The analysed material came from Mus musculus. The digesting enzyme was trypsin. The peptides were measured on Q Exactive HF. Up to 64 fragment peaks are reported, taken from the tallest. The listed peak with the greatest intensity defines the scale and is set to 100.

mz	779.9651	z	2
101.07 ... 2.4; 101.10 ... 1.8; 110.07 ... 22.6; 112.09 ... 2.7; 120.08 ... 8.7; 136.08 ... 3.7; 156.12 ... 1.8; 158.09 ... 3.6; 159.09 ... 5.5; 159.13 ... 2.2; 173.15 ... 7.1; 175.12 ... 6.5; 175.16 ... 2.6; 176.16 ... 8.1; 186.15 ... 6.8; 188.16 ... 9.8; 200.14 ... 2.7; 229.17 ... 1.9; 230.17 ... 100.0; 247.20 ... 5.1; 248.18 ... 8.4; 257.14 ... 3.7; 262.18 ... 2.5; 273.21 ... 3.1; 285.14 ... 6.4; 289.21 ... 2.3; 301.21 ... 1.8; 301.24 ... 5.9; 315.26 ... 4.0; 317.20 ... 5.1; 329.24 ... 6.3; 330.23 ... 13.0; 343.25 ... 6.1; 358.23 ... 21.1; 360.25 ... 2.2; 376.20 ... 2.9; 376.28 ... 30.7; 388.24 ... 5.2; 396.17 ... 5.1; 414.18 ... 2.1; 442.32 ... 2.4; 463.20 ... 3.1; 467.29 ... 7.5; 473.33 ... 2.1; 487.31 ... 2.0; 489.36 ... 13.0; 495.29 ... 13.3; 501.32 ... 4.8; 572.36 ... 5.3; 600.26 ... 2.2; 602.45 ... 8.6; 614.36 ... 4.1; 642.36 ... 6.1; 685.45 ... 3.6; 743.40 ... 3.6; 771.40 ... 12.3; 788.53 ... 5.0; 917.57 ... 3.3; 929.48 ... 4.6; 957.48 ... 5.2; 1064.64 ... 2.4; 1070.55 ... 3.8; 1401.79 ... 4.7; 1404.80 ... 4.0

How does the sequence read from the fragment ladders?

Neutral precursor mass: 1557.916 Da, from m/z 779.9651 at charge 2+.

y-ion series, C-terminus onward, starting at 19.018 (water plus a proton):
y1 376.28: +357.26 = K(+229.16)
y2 489.36: +113.08 = L/I
y3 602.45: +113.09 = L/I
y4 788.53: +186.08 = W
y5 917.57: +129.04 = E
y6 1064.64: +147.07 = F
Beyond the last y ion, up to the whole peptide (MH+): 494.28 = a gap, perhaps H + Q, after taking off the terminal +229.16

With a proton (1.007) as the starting point, the b ladder from the N-terminus reads:
b1 358.23: +357.22 = Q with the terminal +229.16
b2 495.29: +137.06 = H
b3 642.36: +147.07 = F
b4 771.40: +129.04 = E
b5 957.48: +186.08 = W
b6 1070.55: +113.07 = L/I
Spacing between the final b ion and MH+ minus water: 470.36 = a gap that this step does not resolve

Sequence matched: (tmt)-QHFEWLLK(tmt) (theoretical mass 1557.907 Da). The masses do not tell L from I, so that choice is not read from the ladders.

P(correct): 0.99
Peaks accounted for:
230.17: cleaved tag
376.28: y1
110.07: immonium H
358.23: b1
495.29: b2
330.23: a1
489.36: y2
771.40: b4
120.08: immonium F
602.45: y3
467.29: a2
642.36: b3
159.09: immonium W
957.48: b5
396.17: HFE-H2O internal
788.53: y4
929.48: a5
614.36: a3
1070.55: b6
743.40: a4
917.57: y5
463.20: FEW internal
101.07: immonium Q
1064.64: y6
600.26: HFEW internal
414.18: HFE internal